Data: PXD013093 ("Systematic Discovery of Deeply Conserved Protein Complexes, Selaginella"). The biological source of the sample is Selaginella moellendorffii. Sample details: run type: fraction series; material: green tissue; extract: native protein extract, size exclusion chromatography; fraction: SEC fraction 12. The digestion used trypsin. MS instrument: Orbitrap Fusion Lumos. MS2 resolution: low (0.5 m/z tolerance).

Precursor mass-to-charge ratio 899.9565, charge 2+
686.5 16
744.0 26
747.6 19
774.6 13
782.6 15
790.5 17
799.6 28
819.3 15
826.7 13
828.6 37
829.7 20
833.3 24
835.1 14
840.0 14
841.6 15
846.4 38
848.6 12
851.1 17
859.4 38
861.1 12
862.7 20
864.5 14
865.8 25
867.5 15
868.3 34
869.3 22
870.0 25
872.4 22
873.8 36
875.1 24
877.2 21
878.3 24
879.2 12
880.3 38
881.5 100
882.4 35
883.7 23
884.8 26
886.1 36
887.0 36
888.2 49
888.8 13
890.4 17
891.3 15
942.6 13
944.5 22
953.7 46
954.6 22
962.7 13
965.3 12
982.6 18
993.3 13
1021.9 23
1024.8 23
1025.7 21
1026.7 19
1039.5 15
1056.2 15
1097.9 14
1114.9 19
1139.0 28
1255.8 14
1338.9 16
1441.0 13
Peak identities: 686.5 y6, 799.6 y7, 828.6 b8-H2O, 829.7 b8-H2O isotope, 846.4 b8, 953.7 y9, 954.6 y9 isotope, 982.6 b10-H2O, 1024.8 y10, 1441.0 b14
ID: EAM[Oxidation]EALNAPGLVVEPSR (0.90)
Mods: oxidation on M3
Molecular formula: C76H127N21O27S
Calculated mass: 1797.8931 Da
Mass error: +3.0 ppm
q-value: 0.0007